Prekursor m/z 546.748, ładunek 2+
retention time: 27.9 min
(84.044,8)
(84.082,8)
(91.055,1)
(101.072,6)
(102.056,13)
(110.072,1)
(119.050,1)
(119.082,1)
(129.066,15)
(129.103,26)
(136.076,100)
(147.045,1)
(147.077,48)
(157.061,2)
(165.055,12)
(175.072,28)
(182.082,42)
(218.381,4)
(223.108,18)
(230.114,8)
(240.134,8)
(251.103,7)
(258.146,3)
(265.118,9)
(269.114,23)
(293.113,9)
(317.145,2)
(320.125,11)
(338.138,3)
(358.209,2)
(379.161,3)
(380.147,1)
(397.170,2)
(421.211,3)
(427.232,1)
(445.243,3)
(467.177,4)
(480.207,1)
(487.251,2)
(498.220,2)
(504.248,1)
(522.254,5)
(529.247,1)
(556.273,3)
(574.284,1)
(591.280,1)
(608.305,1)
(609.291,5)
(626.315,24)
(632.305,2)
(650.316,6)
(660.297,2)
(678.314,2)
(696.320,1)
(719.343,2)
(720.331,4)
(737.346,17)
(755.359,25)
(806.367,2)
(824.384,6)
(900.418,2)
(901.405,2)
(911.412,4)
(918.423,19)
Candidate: SSYEKTQSY, confident
Modified residues: none
Formula: C47H69N11O19
Calculated monoisotopic mass: 1091.4771 Da
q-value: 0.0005
Species: Homo sapiens
Precursor neutral mass: 1091.481 Da
Stretches of unproven order: none
What each peak is: 136.076 imm(Y) | 147.077 a2 | 182.082 y1 | 175.072 b2 | 755.359 y6 | 626.315 y5 | 269.114 y2 | 918.423 y7 | 737.346 y6-H2O | 102.056 imm(E) | 320.125 b3-H2O | 265.118 int(YE-CO) | 293.113 int(YE) | 230.114 int(TQ) | 84.044 imm(E-H2O) | 240.134 int(EK-H2O) | 84.082 imm(K-NH3) | 251.103 y2-H2O | 824.384 b7 | 101.072 imm(Q) | 609.291 y5-NH3 | 522.254 int(YEKT) | 911.412 b8 | 467.177 b4 | 421.211 int(YEK) | 379.161 y3-H2O | 258.146 int(EK) | 338.138 b3 | 445.243 int(KTQS) | 806.367 b7-H2O | 498.220 y4 | 157.061 b2-H2O | 678.314 b6-H2O | 358.209 int(KTQ) | 900.418 y7-H2O | 901.405 y7-NH3 | 487.251 int(EKTQ) | 317.145 int(TQS) | 397.170 y3 | 608.305 y5-H2O | 480.207 y4-H2O | 696.320 b6 | 380.147 y3-NH3

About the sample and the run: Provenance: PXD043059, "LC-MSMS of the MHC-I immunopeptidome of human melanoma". The analysed material came from Homo sapiens. Sample details: extract: MHC class I immunoprecipitated peptides. The peptides were analyzed without enzymatic digestion. The instrument used was orbitrap.